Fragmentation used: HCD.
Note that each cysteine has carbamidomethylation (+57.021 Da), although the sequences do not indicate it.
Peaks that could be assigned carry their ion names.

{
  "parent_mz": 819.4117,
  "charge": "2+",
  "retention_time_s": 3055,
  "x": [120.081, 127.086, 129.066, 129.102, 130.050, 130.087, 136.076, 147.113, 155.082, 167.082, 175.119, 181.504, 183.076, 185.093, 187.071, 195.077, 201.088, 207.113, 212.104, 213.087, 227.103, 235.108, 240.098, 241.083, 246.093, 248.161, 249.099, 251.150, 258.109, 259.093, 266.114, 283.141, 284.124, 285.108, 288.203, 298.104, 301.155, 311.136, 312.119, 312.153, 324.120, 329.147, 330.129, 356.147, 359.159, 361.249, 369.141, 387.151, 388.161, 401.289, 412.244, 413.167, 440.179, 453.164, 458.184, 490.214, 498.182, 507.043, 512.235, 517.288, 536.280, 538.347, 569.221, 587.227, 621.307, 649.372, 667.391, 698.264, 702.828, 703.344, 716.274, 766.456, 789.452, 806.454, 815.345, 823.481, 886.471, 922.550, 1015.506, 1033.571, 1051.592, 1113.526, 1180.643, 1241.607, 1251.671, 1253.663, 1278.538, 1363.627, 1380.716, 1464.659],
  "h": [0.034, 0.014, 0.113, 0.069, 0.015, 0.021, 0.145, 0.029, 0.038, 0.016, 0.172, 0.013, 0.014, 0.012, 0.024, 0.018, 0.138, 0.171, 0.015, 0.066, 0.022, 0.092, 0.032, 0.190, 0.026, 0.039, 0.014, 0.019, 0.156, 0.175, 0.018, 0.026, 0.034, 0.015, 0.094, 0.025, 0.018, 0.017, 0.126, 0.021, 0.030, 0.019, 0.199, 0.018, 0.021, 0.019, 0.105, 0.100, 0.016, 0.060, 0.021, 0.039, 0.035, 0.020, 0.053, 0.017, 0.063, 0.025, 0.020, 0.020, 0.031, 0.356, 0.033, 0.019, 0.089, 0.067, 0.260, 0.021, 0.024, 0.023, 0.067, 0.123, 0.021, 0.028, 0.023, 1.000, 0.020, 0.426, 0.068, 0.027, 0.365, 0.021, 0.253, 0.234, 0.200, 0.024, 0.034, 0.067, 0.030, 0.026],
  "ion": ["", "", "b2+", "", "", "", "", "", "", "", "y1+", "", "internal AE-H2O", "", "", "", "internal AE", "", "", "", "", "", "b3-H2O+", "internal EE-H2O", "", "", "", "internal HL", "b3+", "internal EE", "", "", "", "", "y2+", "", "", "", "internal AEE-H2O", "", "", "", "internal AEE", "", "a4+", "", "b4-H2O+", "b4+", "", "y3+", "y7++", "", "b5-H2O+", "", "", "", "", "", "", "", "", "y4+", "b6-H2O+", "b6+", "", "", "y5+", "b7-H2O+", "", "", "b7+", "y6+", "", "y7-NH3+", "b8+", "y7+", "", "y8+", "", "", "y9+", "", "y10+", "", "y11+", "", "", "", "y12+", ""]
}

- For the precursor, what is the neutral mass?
  The expression (m/z − 1.00728) × 2 evaluates to 1636.809 Da.

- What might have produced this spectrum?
  GAEEAEEVGVEHLLR (99%)

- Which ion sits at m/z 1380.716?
  mz=1380.716; ion=y12+; description=the last 12 residues (EAEEVGVEHLLR), charge 1+

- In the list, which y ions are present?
  y1, y2, y3, y4, y5, y6, y7, y8, y9, y10, y11 and y12.